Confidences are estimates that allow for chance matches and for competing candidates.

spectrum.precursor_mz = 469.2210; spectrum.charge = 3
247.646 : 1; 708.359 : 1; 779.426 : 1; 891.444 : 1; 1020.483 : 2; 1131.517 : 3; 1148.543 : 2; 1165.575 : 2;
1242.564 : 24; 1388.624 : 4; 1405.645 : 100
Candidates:
1. (-17.03)-QEQEERERRY (0.90)
Modifications: cyclisation to pyroglutamate on the N-terminus | Monoisotopic mass: 1404.6382 Da | Mass error: +2.1 ppm | Cleavages seen: 3 of 9 | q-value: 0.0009 | Organism: Homo sapiens | Measured neutral mass: 1404.641 Da
Fragment matches: 247.646 (y(3)++), 779.426 (y(5)), 891.444 (y(6)-NH3), 1020.483 (y(7)-NH3), 1148.543 (y(8)-NH3), 1165.575 (y(8)), 1405.645 (p)

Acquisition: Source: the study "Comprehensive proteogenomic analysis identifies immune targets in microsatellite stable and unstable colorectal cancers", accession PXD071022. Species sampled: Homo sapiens. Sample details: material: primary tumor tissue (large intestine); clinical group: colorectal adenocarcinoma; extract: HLA class I peptides (W6/32 immunoprecipitation). The analysis was done without digesting the sample with a protease. Instrument for these spectra: Orbitrap Ascend.